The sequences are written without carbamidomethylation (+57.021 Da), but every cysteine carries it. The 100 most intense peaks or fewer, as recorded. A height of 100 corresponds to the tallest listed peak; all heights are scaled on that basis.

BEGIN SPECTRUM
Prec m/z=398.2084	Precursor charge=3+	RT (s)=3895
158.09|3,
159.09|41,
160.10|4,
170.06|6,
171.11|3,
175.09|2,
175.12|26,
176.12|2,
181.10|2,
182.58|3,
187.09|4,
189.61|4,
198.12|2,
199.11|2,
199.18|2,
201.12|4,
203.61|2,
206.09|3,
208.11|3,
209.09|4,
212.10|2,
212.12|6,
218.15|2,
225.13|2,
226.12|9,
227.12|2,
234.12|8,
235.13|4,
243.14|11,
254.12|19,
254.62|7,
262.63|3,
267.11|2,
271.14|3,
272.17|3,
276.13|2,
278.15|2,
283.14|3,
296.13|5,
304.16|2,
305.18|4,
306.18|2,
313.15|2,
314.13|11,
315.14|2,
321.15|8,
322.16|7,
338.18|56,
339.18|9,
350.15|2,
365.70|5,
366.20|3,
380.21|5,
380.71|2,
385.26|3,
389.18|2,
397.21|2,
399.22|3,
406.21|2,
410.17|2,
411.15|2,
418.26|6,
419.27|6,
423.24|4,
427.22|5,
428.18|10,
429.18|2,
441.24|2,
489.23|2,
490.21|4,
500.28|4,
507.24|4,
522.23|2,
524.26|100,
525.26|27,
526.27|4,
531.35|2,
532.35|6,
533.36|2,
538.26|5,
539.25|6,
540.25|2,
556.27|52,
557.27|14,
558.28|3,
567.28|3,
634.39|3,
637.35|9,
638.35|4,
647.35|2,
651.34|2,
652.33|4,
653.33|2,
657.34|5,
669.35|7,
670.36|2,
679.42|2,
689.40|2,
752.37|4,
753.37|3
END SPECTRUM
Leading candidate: KNPTDIWYR, high
PTMs: none | Backbone bonds with an ion: 6 of 8 | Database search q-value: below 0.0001 | Protein: N(4)-bis(aminopropyl)spermidine synthase (bpsA, O67635) | Position in protein: 314-322 | Neutral mass: 1191.603 Da | Order not shown by the fragments: K1-N2, P3-T4
Fragment annotation: 524.26: y3; 338.18: y2; 556.27: b5; 159.09: immonium W; 525.26: y3 isotope; 175.12: y1; 254.12: y3-NH3 2+; 557.27: b5 isotope; 314.13: int. PTD; 243.14: b2; 428.18: int. NPTD; 637.35: y4; 339.18: y2 isotope; 226.12: b2-NH3; 321.15: y2-NH3; 669.35: b6; 322.16: int. WY-CO; 254.62: y3-NH3 2+ isotope; 539.25: b5-NH3; 212.12: b4-H2O 2+; 296.13: int. PTD-H2O; 427.22: int. PTDI; 538.26: b5-H2O; 752.37: y5; 507.24: y3-NH3; 160.10: immonium W isotope; 526.27: y3 2nd isotope; 423.24: b4-H2O; 638.35: y4 isotope; 652.33: b6-NH3; 158.09: y1-NH3; 558.28: b5 2nd isotope; 171.11: int. PT-CO; 753.37: y5 isotope; 262.63: y3 2+; 441.24: b4; 313.15: int. NPT; 225.13: b2-H2O; 199.11: int. PT; 540.25: b5-NH3 isotope; 670.36: b6 isotope; 176.12: y1 isotope; 181.10: int. PT-H2O; 315.14: int. PTD isotope; 653.33: b6-NH3 isotope; 350.15: int. WY; 212.10: int. NP; 227.12: b2-NH3 isotope; 429.18: int. NPTD isotope; 651.34: b6-H2O

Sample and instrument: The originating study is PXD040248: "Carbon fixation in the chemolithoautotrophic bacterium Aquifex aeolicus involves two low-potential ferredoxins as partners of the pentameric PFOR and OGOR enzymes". Material from Aquifex aeolicus was analysed. The sample: strain: VF5; material: cells; medium: SME mineral medium with thiosulfate under H2/CO2; time: late exponential phase; extract: total protein extract (5% SDS), S-Trap digestion. Proteins were cut into peptides with trypsin. For these measurements the instrument was Q Exactive and fragmentation was done by HCD.